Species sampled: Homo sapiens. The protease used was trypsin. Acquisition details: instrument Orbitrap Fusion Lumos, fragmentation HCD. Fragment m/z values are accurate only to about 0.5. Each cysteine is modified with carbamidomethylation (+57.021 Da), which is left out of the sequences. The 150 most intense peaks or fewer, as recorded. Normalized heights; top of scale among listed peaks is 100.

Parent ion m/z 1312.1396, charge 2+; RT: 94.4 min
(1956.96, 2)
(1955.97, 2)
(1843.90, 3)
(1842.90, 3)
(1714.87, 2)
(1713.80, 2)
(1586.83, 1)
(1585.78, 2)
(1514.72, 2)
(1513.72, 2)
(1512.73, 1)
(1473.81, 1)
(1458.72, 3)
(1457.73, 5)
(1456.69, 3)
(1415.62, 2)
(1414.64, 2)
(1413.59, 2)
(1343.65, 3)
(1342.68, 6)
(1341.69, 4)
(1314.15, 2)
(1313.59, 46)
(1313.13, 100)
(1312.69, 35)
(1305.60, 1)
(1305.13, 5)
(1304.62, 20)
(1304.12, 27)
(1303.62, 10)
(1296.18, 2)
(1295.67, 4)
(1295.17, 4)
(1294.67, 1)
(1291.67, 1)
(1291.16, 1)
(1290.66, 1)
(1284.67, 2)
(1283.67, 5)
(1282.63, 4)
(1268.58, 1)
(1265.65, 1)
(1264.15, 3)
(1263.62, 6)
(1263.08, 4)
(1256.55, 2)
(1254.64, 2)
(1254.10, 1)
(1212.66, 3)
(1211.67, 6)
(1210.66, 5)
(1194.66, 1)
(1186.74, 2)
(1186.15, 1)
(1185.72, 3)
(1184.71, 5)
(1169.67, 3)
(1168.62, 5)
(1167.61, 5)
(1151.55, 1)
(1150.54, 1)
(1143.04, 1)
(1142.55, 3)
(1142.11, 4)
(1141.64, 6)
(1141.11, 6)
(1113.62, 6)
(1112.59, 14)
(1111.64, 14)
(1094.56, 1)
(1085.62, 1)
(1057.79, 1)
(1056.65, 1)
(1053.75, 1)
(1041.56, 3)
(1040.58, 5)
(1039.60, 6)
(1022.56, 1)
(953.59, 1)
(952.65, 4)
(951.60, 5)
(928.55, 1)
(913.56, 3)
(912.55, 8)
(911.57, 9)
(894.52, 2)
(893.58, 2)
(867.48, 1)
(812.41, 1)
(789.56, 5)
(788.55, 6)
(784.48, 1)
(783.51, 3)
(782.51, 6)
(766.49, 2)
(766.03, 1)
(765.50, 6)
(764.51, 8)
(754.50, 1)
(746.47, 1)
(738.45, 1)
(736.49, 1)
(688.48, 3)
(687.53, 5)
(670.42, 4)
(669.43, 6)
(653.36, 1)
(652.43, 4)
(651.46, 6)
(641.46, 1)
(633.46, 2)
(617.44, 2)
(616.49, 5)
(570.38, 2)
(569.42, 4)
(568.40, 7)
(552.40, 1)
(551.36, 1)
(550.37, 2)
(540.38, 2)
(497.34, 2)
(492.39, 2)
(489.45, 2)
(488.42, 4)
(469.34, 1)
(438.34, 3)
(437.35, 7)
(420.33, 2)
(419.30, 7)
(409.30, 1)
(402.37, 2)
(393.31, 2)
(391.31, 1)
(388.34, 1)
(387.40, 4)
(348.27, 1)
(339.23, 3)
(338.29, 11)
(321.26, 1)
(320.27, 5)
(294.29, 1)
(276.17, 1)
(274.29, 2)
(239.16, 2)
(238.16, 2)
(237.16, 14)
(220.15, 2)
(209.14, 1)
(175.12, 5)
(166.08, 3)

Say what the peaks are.
175.12 [y1 +R]; 274.29 [y2 +V]; 387.40 [y3 +L]; 488.42 [y4 +T]; 616.49 [y5 +Q]; 687.53 [y6 +A]; 788.55 [y7 +T]; 951.60 [y8 +Y]; 1111.64 [y9 +C]; 1210.66 [y10 +V]; 1341.69 [y11 +M]; 1456.69 [y12 +D]; 237.16 [b2 +VH]; 338.29 [b3 +T]; 437.35 [b4 +V]; 568.40 [b5 +M]; 669.43 [b6 +T]; 782.51 [b7 +L]; 911.57 [b8 +E]; 1039.60 [b9 +Q]; 1167.61 [b10 +Q]; 1282.63 [b11 +D]; 1413.59 [b12 +M]; 1512.73 [b13 +V]; 320.27 [b3-H2O]; 419.30 [b4-H2O]; 550.37 [b5-H2O]; 651.46 [b6-H2O]; 764.51 [b7-H2O]; 893.58 [b8-H2O]; 1022.56 [b9-NH3]; 1150.54 [b10-NH3]; 1265.65 [b11-NH3]; 209.14 [a2]; 409.30 [a4]; 540.38 [a5]; 641.46 [a6]; 754.50 [a7]; 1303.62 [precursor-H2O²⁺]; 1304.12 [precursor-NH3²⁺]; 388.34 [y3 M+1]; 438.34 [b4 M+1]; 489.45 [y4 M+1]; 617.44 [y5 M+1]; 688.48 [y6 M+1]; 783.51 [b7 M+1]; 1414.64 [b12 M+1]

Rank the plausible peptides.
VHTVMTLEQQDMVCYTAQTLVR, firm

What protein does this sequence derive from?
Interleukin enhancer-binding factor 2 (ILF2, Q12905), residues 298 to 319.